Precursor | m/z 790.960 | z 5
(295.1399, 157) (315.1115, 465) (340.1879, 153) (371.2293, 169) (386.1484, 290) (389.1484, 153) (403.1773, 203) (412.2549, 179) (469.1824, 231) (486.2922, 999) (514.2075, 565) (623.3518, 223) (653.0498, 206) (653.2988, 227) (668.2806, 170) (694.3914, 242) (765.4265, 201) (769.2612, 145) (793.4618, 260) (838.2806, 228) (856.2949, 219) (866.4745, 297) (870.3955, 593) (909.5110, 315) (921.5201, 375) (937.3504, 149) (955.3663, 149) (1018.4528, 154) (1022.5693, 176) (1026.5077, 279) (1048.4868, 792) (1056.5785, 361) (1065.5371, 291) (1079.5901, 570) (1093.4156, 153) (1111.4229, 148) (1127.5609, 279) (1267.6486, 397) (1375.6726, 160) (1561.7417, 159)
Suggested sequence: DLC[Carbamidomethyl]GC[Carbamidomethyl]YSVSSVLPGC[Carbamidomethyl]AQPWNHGETFTC[Carbamidomethyl]TAAHPELK selected as M+1
ID confidence: 90%
Theoretical neutral mass: 3948.7328 Da; Intensity explained: 61%; Backbone bonds with an ion: 15 of 34; Order taken from the database: D1-C3, G4-Y6, S9-L12, P13-Q17, P18-H21, G22-E23, T24-F25, P32-K35
Peaks accounted for:
ion	m/z
y4+	486.2922
y5+ +H	623.3518
y6+ +A	694.3914
y7+ +A	765.4265
y8+ +T	866.4745
y9+ +C[Carbamidomethyl]	1026.5077
y10+ +T	1127.5609
y12+ +TF	1375.6726
y14+ +GE	1561.7417
y18++	1048.4868
y23+++	870.3955
b3+ +DLC[Carbamidomethyl]	389.1484
b6+ +GC[Carbamidomethyl]Y	769.2612
b7+ +S	856.2949
b8+ +V	955.3663
y3-H2O+	371.2293
b7-H2O+	838.2806
b8-H2O+	937.3504
b10-H2O+	1111.4229
int. PGC[Carbamidomethyl]	315.1115
int. PEL	340.1879
int. PGC[Carbamidomethyl]A	386.1484
int. PGC[Carbamidomethyl]AQ	514.2075

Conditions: Material from Homo sapiens was analysed. Conditions of this sample: material: colon mucosa biopsy (sigmoid); clinical group: healthy control; method: nanoLC C18, Q Exactive Plus, positive DDA, label-free. Proteins were cut into peptides with trypsin. Ion dissociation was performed by HCD.